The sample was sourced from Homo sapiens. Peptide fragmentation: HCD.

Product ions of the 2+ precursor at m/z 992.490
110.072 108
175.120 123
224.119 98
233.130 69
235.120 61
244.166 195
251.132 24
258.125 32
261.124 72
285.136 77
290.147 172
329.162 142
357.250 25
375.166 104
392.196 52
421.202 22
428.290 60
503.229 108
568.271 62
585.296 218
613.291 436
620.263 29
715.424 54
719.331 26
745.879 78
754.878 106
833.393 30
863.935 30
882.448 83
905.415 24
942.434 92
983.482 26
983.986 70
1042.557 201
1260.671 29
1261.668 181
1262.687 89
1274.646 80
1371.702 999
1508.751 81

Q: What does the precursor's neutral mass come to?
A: 1982.965 Da, calculated as (m/z − 1.00728) × 2.

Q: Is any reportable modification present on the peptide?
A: Nope.

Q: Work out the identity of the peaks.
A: 1371.70: y13, 613.29: b5, 585.30: a5, 1042.56: y10, 290.15: y2, 329.16: b3, 175.12: y1, 110.07: imm. H, 942.43: b8, 1274.65: y12, 285.14: internal FH, 983.99: precursor-NH3++, 235.12: internal HP, 258.13: b2, 863.94: y16++, 620.26: y6, 719.33: y7, 983.48: precursor-H2O++

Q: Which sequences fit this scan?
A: {"WAAFHPTMPLIVSGADDR": "fairly high"}

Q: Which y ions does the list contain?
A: y1, y2, y6, y7, y10, y12, y13 and y16.

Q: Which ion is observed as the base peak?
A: The m/z 1371.702 peak is y13, meaning the last 13 residues (PTMPLIVSGADDR), charge 1+.